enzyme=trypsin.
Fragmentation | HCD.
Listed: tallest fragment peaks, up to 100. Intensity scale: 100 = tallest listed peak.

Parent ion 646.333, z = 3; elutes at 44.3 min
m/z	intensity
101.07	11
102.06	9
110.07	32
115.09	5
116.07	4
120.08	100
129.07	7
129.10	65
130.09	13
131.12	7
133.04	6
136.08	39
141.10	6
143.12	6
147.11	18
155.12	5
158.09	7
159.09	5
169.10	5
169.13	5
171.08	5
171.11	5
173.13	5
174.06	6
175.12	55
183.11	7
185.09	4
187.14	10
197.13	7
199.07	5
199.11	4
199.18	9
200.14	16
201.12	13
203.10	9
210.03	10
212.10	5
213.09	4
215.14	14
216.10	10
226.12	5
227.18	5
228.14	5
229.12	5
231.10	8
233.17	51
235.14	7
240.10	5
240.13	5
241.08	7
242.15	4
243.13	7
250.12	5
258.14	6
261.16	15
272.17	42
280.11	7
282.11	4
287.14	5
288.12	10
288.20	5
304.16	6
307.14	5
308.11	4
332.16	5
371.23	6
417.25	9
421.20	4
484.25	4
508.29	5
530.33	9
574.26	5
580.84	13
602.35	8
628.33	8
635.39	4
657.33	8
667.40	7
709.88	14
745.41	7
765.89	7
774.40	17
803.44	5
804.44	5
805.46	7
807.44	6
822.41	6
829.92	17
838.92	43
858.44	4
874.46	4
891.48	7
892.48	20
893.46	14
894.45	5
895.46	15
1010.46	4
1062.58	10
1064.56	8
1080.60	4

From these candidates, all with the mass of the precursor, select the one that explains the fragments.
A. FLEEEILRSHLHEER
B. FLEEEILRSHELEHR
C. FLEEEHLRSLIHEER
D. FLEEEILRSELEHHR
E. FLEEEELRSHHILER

The peptide is FLEEEELRSHHILER (E). b and y ions matched: 8 for A, 7 for B, 7 for C, 7 for D and 13 for E.

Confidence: 99%
Ion assignments: 175.12: y1, 304.16: y2, 417.25: y3, 530.33: y4, 667.40: y5, 804.44: y6, 891.48: y7, 580.84: y9^2, 709.88: y11^2, 774.40: y12^2, 838.92: y13^2, 895.46: y14^2, 261.16: b2, 158.09: y1-NH3, 287.14: y2-NH3, 874.46: y7-NH3, 765.89: y12-NH3^2, 829.92: y13-H2O^2, 233.17: a2, 102.06: Imm-E, 110.07: Imm-H, 120.08: Imm-F